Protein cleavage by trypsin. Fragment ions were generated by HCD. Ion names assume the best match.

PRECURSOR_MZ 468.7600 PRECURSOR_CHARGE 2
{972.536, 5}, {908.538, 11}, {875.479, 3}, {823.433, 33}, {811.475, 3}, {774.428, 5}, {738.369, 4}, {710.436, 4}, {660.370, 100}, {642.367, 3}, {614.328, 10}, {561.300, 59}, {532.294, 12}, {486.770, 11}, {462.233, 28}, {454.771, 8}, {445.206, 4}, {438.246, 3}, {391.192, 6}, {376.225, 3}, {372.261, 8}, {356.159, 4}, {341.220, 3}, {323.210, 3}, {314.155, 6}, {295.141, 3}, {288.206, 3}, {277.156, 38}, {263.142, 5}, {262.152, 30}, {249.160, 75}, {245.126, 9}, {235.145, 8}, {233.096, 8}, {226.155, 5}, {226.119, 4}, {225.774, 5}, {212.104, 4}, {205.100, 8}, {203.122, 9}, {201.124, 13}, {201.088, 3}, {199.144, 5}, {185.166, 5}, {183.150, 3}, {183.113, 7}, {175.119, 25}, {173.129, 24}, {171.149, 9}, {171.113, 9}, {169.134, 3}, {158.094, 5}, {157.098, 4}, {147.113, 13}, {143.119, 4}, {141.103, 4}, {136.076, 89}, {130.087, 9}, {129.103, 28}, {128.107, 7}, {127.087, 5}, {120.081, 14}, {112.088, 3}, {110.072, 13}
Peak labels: 112.088 -> immonium R-NH3 | 136.076 -> immonium Y | 143.119 -> int VA-CO | 158.094 -> y1-NH3 | 171.113 -> int VA | 171.149 -> int VV-CO | 175.119 -> y1 | 199.144 -> int VV | 201.088 -> int AE | 235.145 -> int YV-CO | 245.126 -> y2-NH3 | 249.160 -> a2 | 262.152 -> y2 | 263.142 -> int YV | 277.156 -> b2 | 376.225 -> b3 | 391.192 -> y3 | 445.206 -> y4-NH3 | 462.233 -> y4 | 561.300 -> y5 | 660.370 -> y6 | 823.433 -> y7
Peptide call: IYVVAESR (99%)
PTMs: none; Chemical formula: C42H69N11O13; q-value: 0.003; Observed mass: 935.505 Da; Order not fixed by the main ion series: none